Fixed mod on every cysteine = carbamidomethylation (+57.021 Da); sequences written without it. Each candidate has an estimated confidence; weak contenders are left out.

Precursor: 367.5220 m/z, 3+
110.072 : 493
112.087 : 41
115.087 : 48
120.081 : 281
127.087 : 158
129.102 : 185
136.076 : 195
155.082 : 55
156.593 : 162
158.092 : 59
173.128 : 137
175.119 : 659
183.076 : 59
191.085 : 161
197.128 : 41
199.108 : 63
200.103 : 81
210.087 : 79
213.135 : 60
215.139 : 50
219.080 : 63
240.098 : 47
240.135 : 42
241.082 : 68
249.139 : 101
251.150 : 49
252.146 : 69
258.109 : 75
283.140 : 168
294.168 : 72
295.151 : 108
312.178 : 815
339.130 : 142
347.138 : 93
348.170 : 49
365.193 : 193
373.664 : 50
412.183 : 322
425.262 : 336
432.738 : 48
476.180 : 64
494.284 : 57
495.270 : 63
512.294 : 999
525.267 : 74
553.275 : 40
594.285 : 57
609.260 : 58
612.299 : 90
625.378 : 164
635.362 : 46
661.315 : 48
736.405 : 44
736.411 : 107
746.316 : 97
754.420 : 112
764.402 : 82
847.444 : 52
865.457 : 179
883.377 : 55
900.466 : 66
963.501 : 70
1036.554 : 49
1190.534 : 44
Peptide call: M(ox)AQEISIHR
Chance of being right: 0.99
Monoisotopic mass: 1099.5444 Da
Error: -0.2 ppm
Measured neutral mass: 1099.544 Da
Interpreted peaks: 110.072 = Imm-H; 112.087 = Imm-R-NH3; 155.082 = b2-CH4SO; 156.593 = y2²⁺; 158.092 = y1-NH3; 175.119 = y1; 191.085 = a2; 200.103 = internal AQ; 213.135 = y3²⁺; 219.080 = b2; 240.098 = internal QE-H2O; 251.150 = internal IH; 252.146 = y6³⁺; 258.109 = internal QE; 283.140 = b3-CH4SO; 294.168 = y2-H2O; 295.151 = y2-NH3; 312.178 = y2; 347.138 = b3; 412.183 = b4-CH4SO; 425.262 = y3; 432.738 = y7-H2O²⁺; 476.180 = b4; 494.284 = y4-H2O; 495.270 = y4-NH3; 512.294 = y4; 525.267 = b5-CH4SO; 612.299 = b6-CH4SO; 625.378 = y5; 736.411 = y6-H2O; 754.420 = y6; 865.457 = y7-NH3

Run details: Organisms in this study: Spodoptera frugiperda and Trichoplusia ni. Sample conditions: strain: Sf21; material: cells; extract: tryptic peptides, high pH reversed-phase prefractionated; method: MaxQuant Andromeda peak list, HCD FTMS. Enzyme: trypsin. Fragment m/z values are singly charged equivalents where a charge could be assigned, and as recorded otherwise.